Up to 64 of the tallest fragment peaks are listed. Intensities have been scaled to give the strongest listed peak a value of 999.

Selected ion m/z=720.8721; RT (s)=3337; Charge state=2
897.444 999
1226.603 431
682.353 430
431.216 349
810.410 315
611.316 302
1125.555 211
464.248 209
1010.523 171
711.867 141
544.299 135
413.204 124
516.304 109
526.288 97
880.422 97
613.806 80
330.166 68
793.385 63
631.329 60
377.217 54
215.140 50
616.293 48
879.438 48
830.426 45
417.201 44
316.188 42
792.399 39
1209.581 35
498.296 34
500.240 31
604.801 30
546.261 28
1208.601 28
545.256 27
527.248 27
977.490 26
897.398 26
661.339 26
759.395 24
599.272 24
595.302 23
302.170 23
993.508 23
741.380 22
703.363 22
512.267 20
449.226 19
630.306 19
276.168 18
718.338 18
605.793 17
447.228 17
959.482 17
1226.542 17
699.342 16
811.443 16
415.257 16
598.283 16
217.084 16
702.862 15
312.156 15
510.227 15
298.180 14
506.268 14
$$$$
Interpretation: SITELSQAFSTTR
How sure: almost certain, 99%
PTMs: none; Elemental formula: C61H101N17O23; Calculated mass: 1439.7256 Da; Backbone bonds with an ion: 9 of 12; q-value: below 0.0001; Observed mass: 1439.730 Da; Order not shown by the fragments: S1-T3, T12-R13
Peaks accounted for: y2 +TR (276.168), y3 +T (377.217), y4 +S (464.248), y5 +F (611.316), y6 +A (682.353), y7 +Q (810.410), y8 +S (897.444), y8^2+ (449.226), y9 +L (1010.523), b3 +SIT (302.170), b4 +E (431.216), b5 +L (544.299), b6 +S (631.329), b7 +Q (759.395), b8 +A (830.426), b9 +F (977.490), y4-NH3 (447.228), y7-H2O (792.399), y7-NH3 (793.385), y8-H2O (879.438), y8-NH3 (880.422), y9-NH3 (993.508), b4-H2O (413.204), b5-H2O (526.288), b7-H2O (741.380), b9-H2O (959.482), a5 (516.304), prec-H2O^2+ (711.867), internal-IT (215.140), internal-ELS-H2O (312.156), internal-ELS (330.166)

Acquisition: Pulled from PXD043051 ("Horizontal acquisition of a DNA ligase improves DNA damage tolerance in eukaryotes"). The material is from Adineta vaga. Recorded for this sample: material: whole animal soluble protein extract. Proteins were digested with trypsin. Instrument for these spectra: timsTOF Pro.